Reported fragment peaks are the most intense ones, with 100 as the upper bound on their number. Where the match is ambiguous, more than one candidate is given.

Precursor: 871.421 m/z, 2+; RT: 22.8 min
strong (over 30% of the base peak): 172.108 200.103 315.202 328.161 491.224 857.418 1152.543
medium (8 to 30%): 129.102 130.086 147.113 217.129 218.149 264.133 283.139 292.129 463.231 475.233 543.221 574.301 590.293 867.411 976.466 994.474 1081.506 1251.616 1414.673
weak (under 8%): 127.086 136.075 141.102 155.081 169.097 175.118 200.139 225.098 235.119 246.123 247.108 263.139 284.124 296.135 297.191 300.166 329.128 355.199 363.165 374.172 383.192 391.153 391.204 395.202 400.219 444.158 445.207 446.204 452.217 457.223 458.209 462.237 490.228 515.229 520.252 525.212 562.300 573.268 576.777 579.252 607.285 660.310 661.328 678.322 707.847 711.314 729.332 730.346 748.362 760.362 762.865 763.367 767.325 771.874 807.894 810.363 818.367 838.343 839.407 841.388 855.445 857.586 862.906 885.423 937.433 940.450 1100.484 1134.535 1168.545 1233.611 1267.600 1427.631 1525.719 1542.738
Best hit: [Carbamidomethyl]-AAQYVASHPGEVC[Carbamidomethyl]PAK
Reliability: 70%
Observed mass: 1740.827 Da
Peak identities: internal PG-CO = 127.086, y1-H2O+ = 129.102, y1-NH3+ = 130.086, immonium Y = 136.075, internal PA-CO = 141.102, y1+ = 147.113, internal PG = 155.081, internal PA = 169.097, a2+ = 172.108, b2+ = 200.103, y2-H2O+ = 200.139, y2+ = 218.149, internal SH = 225.098, internal HP = 235.119, internal YV = 263.139, internal QY-CO = 264.133, internal PGE = 284.124, internal QY = 292.129, internal ASH = 296.135, y3-H2O+ = 297.191, a3+ = 300.166, y3+ = 315.202, b3+ = 328.161, internal C[Carbamidomethyl]PA = 329.128, internal AQY = 363.165, internal PGEV = 383.192, internal VASH = 395.202, y4-H2O+ = 457.223, y4-NH3+ = 458.209, internal AQYV = 462.237, a4+ = 463.231, y4+ = 475.233, b4+ = 491.224, b10++ = 520.252, internal PGEVC[Carbamidomethyl] = 543.221, a5+ = 562.300, b5-NH3+ = 573.268, y5+ = 574.301, y11++ = 576.777, b5+ = 590.293, b6+ = 661.328, y13++ = 707.847, b7-H2O+ = 730.346, b7+ = 748.362, y7+ = 760.362, y14-H2O++ = 762.865, y14-NH3++ = 763.367, y14++ = 771.874, y8-H2O+ = 839.407, y8+ = 857.418, p-NH3++ = 862.906, b8-H2O+ = 867.411, b8+ = 885.423, y9-H2O+ = 976.466, y9+ = 994.474, y10+ = 1081.506, y11-H2O+ = 1134.535, y11+ = 1152.543, b11+ = 1168.545, y12-H2O+ = 1233.611, y12+ = 1251.616, b12+ = 1267.600, y13+ = 1414.673, b13+ = 1427.631, y14-NH3+ = 1525.719, y14+ = 1542.738

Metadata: Biological source: Escherichia coli. Protease for the digest: trypsin. For these measurements the instrument was Q Exactive and fragmentation was done by HCD.